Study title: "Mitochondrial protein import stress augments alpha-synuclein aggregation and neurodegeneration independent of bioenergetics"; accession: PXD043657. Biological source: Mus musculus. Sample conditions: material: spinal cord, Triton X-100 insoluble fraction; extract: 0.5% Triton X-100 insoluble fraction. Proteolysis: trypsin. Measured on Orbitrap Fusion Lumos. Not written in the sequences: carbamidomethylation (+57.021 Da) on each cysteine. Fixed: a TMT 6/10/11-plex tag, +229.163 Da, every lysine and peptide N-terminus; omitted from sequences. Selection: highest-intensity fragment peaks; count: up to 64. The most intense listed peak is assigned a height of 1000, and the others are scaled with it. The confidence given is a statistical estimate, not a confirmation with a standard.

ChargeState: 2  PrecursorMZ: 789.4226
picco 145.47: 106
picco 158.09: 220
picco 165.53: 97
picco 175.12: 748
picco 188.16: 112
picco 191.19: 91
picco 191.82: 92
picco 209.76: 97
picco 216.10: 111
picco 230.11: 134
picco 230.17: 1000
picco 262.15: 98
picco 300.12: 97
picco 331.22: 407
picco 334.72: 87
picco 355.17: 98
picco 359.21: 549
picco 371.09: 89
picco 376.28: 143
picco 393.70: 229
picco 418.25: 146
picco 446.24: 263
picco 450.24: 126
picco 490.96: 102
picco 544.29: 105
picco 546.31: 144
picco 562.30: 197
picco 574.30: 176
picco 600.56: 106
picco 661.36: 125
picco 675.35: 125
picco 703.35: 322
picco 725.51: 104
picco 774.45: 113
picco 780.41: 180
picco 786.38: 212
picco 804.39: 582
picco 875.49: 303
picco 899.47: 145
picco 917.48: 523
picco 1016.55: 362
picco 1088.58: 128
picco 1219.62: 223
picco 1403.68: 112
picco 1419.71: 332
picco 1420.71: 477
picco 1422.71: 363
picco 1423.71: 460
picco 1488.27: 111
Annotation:
y1 +R	175.12
y2 +S	262.15
y5 +ATQ	562.30
y6 +V	661.36
y7 +L	774.45
y8 +T	875.49
y11 +SQE	1219.62
b1 +E	359.21
b2 +S	446.24
b3 +Q	574.30
b4 +E	703.35
b5 +T	804.39
b6 +L	917.48
b7 +V	1016.55
y1-NH3	158.09
b5-H2O	786.38
b6-H2O	899.47
a1	331.22
a2	418.25
a3	546.31
a4	675.35
prec-H2O^2+	780.41
internal SQ	216.10
internal TQ	230.11
tag ion	230.17
Shortlist:
* ESQETLVATQSR (confidence 0.99)
Chemical formula: C62[13C]4H113N18[15N]O25 | Precursor mass error: +3.0 ppm | Intensity explained: 66% | Cleavages seen: 9 of 11 | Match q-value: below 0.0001 | From protein: Liprin-alpha 4 (Ppfia4, B8QI36) | Position in protein: 46-57 | Order not shown by the fragments: A8-Q10